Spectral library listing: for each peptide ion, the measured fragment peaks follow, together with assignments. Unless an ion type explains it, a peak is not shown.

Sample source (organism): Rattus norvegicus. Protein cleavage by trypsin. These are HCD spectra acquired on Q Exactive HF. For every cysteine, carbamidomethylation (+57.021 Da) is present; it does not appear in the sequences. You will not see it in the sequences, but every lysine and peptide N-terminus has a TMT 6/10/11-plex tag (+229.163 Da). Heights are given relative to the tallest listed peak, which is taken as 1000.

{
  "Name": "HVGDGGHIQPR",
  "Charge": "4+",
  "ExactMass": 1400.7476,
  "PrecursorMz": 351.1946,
  "peak_mz": [110.072, 367.230, 230.171, 175.119, 272.172, 400.230, 513.315, 184.119, 752.388, 112.087, 383.209, 468.739, 339.235, 158.092, 325.692, 255.146],
  "relInt": [1000, 548, 502, 481, 328, 251, 182, 137, 112, 110, 101, 99, 89, 73, 73, 64],
  "ann": ["imm. H", "b1", "tag ion", "y1", "y2", "y3", "y4", "b1++", "b6", "imm. R-NH3", "y3-NH3", "y9++", "a1", "y1-NH3", "y5++", "y2-NH3"]
}
Match probability: 0.99

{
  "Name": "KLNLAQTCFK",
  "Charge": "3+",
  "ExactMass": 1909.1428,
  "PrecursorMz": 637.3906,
  "peak_mz": [230.171, 376.276, 631.719, 499.844, 784.423, 563.873, 407.782, 464.324, 683.381, 523.347, 120.081, 912.478, 614.396, 631.389, 983.526, 101.071],
  "relInt": [1000, 730, 507, 504, 450, 450, 349, 347, 338, 318, 314, 217, 212, 207, 181, 137],
  "ann": ["tag ion", "y1", "precursor-NH3+++", "b5++", "y4", "b6++", "b3++", "b4++", "y3", "y2", "imm. F", "y5", "b7++", "precursor-H2O+++", "y6", "imm. Q"]
}
Match probability: 0.99

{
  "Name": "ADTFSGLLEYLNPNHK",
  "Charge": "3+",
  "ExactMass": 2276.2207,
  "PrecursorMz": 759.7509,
  "peak_mz": [724.432, 376.276, 921.488, 136.076, 1163.620, 230.171, 808.407, 362.720, 513.337, 838.477, 120.081, 1034.576, 243.135, 751.390, 419.742, 102.055, 110.071],
  "relInt": [1000, 830, 788, 734, 606, 603, 565, 497, 474, 442, 339, 222, 186, 185, 178, 136, 135],
  "ann": ["y4", "y1", "b7", "imm. Y", "b9", "tag ion", "b6", "y4++", "y2", "y5", "imm. F", "b8", "internal-LE", "b5", "y5++", "imm. E", "imm. H"]
}
Match probability: 0.99

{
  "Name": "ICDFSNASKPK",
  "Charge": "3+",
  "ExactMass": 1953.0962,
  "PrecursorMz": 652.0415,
  "peak_mz": [230.171, 473.330, 618.316, 741.398, 668.906, 806.432, 343.255, 376.276, 765.372, 646.366, 966.473, 494.828, 917.630, 315.261, 459.315],
  "relInt": [1000, 874, 497, 404, 390, 343, 288, 198, 136, 136, 124, 116, 111, 95, 95],
  "ann": ["tag ion", "y2", "b3", "b9++", "y8++", "y10++", "b1", "y1", "b4", "precursor-NH3+++", "b6", "y5++", "y4", "a1", "y4++"]
}
Match probability: 0.99